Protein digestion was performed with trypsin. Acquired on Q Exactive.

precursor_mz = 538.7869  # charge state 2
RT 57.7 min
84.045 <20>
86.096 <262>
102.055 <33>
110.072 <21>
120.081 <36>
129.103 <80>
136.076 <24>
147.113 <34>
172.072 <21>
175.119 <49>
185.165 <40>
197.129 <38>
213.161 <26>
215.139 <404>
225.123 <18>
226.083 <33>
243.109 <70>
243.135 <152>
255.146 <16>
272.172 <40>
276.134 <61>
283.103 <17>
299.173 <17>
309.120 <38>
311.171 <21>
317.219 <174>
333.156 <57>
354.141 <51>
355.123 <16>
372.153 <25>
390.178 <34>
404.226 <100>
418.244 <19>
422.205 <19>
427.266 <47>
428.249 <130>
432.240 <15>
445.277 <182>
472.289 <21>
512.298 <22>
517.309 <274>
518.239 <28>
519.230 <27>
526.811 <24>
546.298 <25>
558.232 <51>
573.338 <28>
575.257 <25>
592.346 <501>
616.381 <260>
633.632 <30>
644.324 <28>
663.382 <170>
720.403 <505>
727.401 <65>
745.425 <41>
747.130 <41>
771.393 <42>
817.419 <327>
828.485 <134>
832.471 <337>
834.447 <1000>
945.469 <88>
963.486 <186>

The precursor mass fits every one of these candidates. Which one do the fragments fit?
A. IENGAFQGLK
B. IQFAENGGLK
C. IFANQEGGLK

Option A. b and y ions matched: 9 for A, 3 for B and 3 for C.

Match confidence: 90%
Ions assigned: [(147.113, "y1 +K"), (317.219, "y3 +GL"), (445.277, "y4 +Q"), (592.346, "y5 +F"), (663.382, "y6 +A"), (720.403, "y7 +G"), (834.447, "y8 +N"), (963.486, "y9 +E"), (243.135, "b2 +IE"), (129.103, "y1-18"), (427.266, "y4-18"), (428.249, "y4-17"), (817.419, "y8-17"), (225.123, "b2-18"), (215.139, "a2"), (172.072, "internal NG"), (243.109, "internal NGA"), (276.134, "internal FQ"), (299.173, "internal QGL"), (333.156, "internal FQG"), (372.153, "internal ENGA"), (390.178, "internal NGAF"), (84.045, "immonium E-18"), (86.096, "immonium L/I"), (102.055, "immonium E"), (120.081, "immonium F")]